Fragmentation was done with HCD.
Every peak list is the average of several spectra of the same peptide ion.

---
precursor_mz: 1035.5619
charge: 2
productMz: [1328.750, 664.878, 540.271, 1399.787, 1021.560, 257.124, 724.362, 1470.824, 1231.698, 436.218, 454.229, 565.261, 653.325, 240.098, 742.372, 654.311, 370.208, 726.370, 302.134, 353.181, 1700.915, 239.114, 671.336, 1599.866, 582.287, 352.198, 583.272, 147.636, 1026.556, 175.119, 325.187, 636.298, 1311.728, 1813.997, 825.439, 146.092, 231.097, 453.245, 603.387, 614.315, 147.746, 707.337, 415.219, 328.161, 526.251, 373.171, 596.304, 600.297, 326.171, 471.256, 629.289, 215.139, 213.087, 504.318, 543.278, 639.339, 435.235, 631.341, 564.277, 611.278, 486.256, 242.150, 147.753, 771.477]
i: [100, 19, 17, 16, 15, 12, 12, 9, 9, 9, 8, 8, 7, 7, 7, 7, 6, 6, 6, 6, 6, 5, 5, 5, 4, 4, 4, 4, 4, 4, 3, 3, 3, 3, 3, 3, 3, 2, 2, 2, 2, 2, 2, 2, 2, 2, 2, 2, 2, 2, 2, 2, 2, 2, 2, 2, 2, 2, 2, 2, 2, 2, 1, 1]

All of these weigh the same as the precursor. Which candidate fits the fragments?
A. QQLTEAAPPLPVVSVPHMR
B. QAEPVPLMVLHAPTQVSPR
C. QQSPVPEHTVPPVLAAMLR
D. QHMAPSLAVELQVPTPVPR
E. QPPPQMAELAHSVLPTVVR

(A)
Count the b and y ions that match: 20 for A, 1 for B, 4 for C, 3 for D and 2 for E.

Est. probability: 99%
Ions assigned: 175.119 [y1 +R] | 540.271 [y4 +PHM] | 639.339 [y5 +V] | 726.370 [y6 +S] | 825.439 [y7 +V] | 1021.560 [y9 +PV] | 1231.698 [y11 +PL] | 1328.750 [y12 +P] | 664.878 [y12^2] | 1399.787 [y13 +A] | 1470.824 [y14 +A] | 1599.866 [y15 +E] | 1700.915 [y16 +T] | 1813.997 [y17 +L] | 257.124 [b2 +QQ] | 370.208 [b3 +L] | 471.256 [b4 +T] | 600.297 [b5 +E] | 671.336 [b6 +A] | 742.372 [b7 +A] | 1311.728 [y12-17] | 239.114 [b2-18] | 240.098 [b2-17] | 352.198 [b3-18] | 353.181 [b3-17] | 453.245 [b4-18] | 454.229 [b4-17] | 582.287 [b5-18] | 583.272 [b5-17] | 653.325 [b6-18] | 654.311 [b6-17] | 724.362 [b7-18] | 1026.556 [p-18^2] | 213.087 [int(TE-18)] | 215.139 [int(LT)] | 231.097 [int(TE)] | 242.150 [int(QL)] | 302.134 [int(TEA)] | 373.171 [int(TEAA)] | 415.219 [int(LTEA)] | 504.318 [int(PPLPV)] | 603.387 [int(PPLPVV)]